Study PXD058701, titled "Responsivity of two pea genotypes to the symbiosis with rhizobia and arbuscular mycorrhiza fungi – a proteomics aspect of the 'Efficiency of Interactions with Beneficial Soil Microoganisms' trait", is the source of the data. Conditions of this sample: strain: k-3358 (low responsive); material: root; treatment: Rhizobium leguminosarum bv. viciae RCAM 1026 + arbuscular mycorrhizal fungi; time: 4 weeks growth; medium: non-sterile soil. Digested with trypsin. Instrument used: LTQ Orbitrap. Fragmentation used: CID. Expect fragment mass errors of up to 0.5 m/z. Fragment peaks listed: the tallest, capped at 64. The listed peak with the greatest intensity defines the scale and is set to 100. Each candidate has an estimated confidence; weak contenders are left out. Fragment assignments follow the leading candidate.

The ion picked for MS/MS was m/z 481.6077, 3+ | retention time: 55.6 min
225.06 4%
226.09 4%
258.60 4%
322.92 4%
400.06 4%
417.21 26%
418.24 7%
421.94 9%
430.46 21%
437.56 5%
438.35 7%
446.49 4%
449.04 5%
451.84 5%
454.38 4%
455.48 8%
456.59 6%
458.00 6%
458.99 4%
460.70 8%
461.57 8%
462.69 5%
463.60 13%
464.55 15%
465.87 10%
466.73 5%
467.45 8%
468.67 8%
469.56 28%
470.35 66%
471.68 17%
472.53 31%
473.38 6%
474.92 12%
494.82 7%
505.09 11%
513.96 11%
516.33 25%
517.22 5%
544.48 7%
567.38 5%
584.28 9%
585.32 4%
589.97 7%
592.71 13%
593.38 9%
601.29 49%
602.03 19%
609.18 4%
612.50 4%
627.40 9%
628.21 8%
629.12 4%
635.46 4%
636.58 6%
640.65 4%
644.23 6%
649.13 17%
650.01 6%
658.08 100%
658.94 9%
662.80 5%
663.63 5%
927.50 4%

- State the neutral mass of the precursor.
  1441.801 Da = 3 × (m/z − 1.00728).

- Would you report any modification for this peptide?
  None.

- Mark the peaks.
  y3 = 417.21 | y3+i = 418.24 | y7^2 = 430.46 | b4 or b8-18^2 = 455.48 | b8^2 = 464.55 | y8^2 = 494.82 | b9-18^2 = 505.09 | b9^2 = 513.96 | y4 = 516.33 | y4+i = 517.22 | y9^2 = 544.48 | b5 = 584.28 | b5+i = 585.32 | y10^2 = 601.29 | y5-17 = 627.40 | y11^2 = 658.08 | b8 = 927.50

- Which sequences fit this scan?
  KLNVETNKVQNR
Match confidence: near certain, 99%
Close rivals: none close

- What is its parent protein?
  Clathrin light chain (KIW84_015471, A0A9D5H0Z2, Pisum sativum), residues 157 to 168.

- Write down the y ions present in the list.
  y3, y4, y7, y8, y9, y10 and y11.

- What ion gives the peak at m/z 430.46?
  Assignment for m/z 430.46: y7^2, i.e. the last 7 residues (TNKVQNR), charge 2+.